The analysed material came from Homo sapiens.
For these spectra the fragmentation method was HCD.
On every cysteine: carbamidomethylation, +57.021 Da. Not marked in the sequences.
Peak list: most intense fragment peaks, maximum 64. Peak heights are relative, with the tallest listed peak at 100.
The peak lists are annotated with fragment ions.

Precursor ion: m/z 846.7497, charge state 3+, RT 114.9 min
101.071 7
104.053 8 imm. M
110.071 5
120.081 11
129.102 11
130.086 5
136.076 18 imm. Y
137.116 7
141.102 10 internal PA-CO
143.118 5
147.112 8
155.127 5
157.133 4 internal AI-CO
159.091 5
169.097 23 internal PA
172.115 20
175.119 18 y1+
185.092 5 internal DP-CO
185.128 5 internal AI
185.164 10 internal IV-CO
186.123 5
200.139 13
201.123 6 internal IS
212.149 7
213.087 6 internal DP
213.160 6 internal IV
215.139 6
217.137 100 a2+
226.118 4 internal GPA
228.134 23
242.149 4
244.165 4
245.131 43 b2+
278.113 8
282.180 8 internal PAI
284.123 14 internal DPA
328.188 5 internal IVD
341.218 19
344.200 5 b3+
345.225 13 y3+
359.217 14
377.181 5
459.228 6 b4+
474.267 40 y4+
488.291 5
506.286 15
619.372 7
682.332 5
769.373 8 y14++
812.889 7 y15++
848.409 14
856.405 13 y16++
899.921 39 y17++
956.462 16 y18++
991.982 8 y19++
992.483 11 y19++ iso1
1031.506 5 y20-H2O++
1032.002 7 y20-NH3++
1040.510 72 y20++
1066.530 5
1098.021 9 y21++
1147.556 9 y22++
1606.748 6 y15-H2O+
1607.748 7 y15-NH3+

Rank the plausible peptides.
MIVDPAISSSGPAGSYRPYDEGLR
Estimated confidence: almost certain
Other candidates: n/a